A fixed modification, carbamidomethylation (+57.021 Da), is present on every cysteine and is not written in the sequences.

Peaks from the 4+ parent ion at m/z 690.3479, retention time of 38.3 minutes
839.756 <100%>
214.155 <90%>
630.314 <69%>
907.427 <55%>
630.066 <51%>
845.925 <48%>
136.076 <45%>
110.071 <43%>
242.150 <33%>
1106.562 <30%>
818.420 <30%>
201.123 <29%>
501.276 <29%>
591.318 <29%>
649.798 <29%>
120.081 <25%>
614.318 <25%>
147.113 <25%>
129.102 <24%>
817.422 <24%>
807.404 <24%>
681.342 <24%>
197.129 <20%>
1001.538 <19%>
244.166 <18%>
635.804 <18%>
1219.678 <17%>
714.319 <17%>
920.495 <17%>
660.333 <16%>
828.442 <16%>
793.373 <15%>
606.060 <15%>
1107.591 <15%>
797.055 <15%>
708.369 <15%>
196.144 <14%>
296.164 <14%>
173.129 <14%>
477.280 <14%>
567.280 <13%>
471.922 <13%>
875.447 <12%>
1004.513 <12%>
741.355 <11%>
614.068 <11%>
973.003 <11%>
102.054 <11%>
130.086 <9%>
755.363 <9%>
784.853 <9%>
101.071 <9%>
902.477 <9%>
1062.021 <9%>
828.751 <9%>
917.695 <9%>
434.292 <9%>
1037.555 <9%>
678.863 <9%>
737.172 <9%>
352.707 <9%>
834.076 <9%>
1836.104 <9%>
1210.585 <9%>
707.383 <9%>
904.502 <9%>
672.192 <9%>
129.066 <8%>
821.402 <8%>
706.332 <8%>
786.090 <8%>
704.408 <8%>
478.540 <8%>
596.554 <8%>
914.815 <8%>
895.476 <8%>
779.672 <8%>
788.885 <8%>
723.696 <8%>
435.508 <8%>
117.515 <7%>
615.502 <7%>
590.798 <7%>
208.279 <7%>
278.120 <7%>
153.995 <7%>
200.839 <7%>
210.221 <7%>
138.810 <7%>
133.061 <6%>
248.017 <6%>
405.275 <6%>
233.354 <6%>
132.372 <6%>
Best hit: QIPPTVDGM(ox)LGGYGHISSIDINSSRK, 99%
Formula: C118H192N34O40S
Precursor mass error: -4.7 ppm
Share of listed intensity explained: 55%
Protein match: N-terminal Xaa-Pro-Lys N-methyltransferase 1 (NTMT1, Q9BV86)
Location: 22-47
Protein's organism: Homo sapiens
Measured neutral mass: 2757.362 Da
Identified fragments: y_1 (147.113); y_4 (477.280); y_5 (591.318); y_5^2 (296.164); y_6 (704.408); y_6^2 (352.707); y_10 (1106.562); y_11 (1219.678); y_12^2 (678.863); y_13^2 (707.383); y_13^3 (471.922); y_15^2 (817.422); y_16^2 (845.925); y_17^2 (902.477); y_19^2 (1004.513); y_20^2 (1062.021); y_21^3 (741.355); y_23^2 (1210.585); y_23^3 (807.404); y_24^3 (839.756); y_24^4 (630.066); b_2 (242.150); y_1-H2O (129.102); y_1-NH3 (130.086); y_9-H2O (1001.538); y_9-H2O^2 (501.276); a_1 (101.071); a_2 (214.155); internal TV-CO (173.129); internal TV (201.123); internal PPTVDG (567.280); immonium H (110.071); immonium Y (136.076); y_24^4 isotope (630.314)

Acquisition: Biological source: Homo sapiens. Digestion protease: trypsin. Frag. method: HCD.